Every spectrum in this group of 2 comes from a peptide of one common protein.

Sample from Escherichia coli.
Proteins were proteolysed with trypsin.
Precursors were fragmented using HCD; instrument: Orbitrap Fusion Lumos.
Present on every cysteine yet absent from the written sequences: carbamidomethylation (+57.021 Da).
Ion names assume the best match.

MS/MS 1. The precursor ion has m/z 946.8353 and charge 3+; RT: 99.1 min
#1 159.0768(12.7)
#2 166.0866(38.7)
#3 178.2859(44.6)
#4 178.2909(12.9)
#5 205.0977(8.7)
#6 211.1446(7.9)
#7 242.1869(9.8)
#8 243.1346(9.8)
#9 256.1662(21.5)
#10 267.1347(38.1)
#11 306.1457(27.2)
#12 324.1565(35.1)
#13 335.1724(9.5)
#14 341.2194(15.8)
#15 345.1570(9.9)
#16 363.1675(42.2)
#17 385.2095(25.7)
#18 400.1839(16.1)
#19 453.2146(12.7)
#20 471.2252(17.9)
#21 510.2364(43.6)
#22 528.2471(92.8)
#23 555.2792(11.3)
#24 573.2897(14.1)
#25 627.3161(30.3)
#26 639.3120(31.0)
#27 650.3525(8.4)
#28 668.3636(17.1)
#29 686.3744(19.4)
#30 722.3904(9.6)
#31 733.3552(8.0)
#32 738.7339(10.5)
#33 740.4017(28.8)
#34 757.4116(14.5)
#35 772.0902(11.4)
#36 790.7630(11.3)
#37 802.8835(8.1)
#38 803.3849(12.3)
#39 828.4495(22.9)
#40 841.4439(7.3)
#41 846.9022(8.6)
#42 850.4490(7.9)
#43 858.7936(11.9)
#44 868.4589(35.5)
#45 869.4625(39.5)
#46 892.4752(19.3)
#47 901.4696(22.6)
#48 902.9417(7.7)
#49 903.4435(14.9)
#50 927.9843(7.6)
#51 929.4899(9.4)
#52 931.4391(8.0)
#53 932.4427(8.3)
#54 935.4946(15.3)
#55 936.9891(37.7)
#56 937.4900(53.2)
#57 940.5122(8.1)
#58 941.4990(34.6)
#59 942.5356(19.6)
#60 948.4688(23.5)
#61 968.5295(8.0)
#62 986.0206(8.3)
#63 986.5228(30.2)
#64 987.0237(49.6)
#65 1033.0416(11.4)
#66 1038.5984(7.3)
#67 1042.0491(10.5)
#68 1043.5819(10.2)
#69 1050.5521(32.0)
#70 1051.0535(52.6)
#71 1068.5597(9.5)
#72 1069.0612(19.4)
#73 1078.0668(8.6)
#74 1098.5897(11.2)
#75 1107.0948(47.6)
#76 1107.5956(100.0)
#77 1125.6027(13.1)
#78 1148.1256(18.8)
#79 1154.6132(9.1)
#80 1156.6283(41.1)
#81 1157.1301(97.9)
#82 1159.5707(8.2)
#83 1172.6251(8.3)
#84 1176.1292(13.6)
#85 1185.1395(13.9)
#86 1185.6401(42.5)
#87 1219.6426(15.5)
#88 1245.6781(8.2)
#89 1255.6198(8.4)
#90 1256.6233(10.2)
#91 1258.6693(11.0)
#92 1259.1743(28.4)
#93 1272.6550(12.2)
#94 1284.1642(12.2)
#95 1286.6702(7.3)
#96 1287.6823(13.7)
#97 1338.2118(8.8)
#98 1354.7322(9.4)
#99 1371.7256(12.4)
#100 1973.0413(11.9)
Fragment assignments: 166.09 y1, 256.17 b3, 267.13 y2, 306.15 y3-H2O, 324.16 y3, 341.22 internal VQL, 363.17 internal GFGT, 385.21 b4, 453.21 y4-H2O, 471.23 y4, 510.24 y5-H2O, 528.25 y5, 555.28 b6-H2O, 573.29 b6, 627.32 y6, 668.36 b7-H2O, 686.37 b7, 722.39 y7-H2O, 740.40 y7, 757.41 b8, 828.45 b9, 850.45 y8-H2O, 868.46 y8, 869.46 y8 isotope, 986.02 b20++, 1068.56 y21-NH3++, 1069.06 y21-NH3++ isotope, 1176.13 b24-NH3++
Best candidate: AALESTLAAITESLKEGDAVQLVGFGTF (confidence 99%)

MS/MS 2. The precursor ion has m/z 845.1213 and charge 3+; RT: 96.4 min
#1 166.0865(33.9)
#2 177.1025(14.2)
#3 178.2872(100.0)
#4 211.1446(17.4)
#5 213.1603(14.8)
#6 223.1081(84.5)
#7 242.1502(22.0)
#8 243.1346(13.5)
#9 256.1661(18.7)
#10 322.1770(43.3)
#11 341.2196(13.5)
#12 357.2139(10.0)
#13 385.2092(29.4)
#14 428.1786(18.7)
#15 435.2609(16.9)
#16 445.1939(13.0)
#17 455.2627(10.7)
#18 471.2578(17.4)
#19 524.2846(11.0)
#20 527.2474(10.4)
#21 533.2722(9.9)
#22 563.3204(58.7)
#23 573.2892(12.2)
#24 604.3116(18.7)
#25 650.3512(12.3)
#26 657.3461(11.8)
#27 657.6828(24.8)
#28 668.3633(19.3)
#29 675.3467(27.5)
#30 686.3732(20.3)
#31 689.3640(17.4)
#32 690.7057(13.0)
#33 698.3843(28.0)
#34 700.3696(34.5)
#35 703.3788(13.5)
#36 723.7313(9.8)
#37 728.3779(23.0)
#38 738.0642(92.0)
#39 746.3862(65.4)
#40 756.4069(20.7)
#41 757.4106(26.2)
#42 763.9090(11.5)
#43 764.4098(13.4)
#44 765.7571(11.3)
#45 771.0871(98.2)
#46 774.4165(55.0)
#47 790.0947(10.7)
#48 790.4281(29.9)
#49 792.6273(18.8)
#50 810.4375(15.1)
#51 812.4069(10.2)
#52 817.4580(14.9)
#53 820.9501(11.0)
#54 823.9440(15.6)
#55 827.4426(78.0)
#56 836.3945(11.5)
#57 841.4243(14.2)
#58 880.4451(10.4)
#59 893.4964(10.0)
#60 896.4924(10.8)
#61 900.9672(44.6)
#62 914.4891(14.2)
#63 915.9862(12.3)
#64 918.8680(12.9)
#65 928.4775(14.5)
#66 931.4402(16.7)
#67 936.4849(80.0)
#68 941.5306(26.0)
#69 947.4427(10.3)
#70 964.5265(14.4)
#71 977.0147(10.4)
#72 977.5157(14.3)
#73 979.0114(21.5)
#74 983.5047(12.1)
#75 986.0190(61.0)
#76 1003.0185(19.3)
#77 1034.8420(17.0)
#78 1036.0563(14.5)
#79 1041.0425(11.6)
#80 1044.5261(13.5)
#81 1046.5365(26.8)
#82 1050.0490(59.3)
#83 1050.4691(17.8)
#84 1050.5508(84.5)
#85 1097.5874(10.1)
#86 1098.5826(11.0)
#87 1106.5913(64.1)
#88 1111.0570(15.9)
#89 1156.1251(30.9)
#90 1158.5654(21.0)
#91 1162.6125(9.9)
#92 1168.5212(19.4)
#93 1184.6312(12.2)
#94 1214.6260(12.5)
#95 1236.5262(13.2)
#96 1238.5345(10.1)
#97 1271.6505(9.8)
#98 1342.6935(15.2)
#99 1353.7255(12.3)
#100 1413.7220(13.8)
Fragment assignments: 166.09 y1, 223.11 y2, 256.17 b3, 322.18 y3, 341.22 internal VQL, 357.21 a4, 385.21 b4, 435.26 y4, 563.32 y5, 573.29 b6, 668.36 b7-H2O, 686.37 b7, 746.39 y14++, 757.41 b8, 810.44 b9-H2O, 900.97 b18++, 915.99 y18-NH3++, 936.48 b19++, 941.53 b10, 977.01 b20-H2O++, 977.52 b20-H2O++ isotope, 986.02 b20++, 1041.04 b21-H2O++, 1050.05 b21++, 1050.55 b21++ isotope, 1097.59 b22-H2O++, 1106.59 b22++, 1156.13 b23++, 1162.61 y11, 1184.63 b24++, 1353.73 b14-H2O
Best candidate: AALESTLAAITESLKEGDAVQLVGF (confidence 99%)

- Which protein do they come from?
  DNA-binding protein HU-alpha (hupA, P0ACF2).

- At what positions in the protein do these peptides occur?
  AALESTLAAITESLKEGDAVQLVGF (23-47), AALESTLAAITESLKEGDAVQLVGFGTF (23-50).

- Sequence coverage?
  That is 28 of 90 residues, so 31%.